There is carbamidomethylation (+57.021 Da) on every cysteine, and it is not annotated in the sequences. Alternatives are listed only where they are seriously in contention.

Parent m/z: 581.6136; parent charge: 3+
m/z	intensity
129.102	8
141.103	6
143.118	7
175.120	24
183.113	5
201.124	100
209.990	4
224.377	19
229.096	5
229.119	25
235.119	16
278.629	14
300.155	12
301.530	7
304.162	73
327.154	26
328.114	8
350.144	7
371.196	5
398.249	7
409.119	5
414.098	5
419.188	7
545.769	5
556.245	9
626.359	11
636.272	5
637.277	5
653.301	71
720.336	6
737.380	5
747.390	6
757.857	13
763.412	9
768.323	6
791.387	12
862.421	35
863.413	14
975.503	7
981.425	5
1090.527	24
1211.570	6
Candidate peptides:
#1 DLAAVRHPDDPHDER, 0.99
Modifications: none | Theoretical neutral mass: 1741.8132 Da | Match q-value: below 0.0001
Peak assignments: y1 175.120, a2 201.124, b2 229.119, int. HP 235.119, y4++ 278.629, b3 300.155, y2 304.162, y5++ 327.154, int. PDD 328.114, int. HPD 350.144, b4 371.196, int. AAVR 398.249, y3 419.188, b10++ 545.769, y4 556.245, b6 626.359, y5-NH3 636.272, y10++ 637.277, y5 653.301, b13++ 720.336, y13++ 757.857, b7 763.412, y6 768.323, b9 975.503, b10 1090.527

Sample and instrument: Biological source: Streptomyces peucetius subsp. caesius. Proteolysis was carried out with trypsin. Peptides were fragmented with HCD and the spectra were recorded on Q Exactive HF.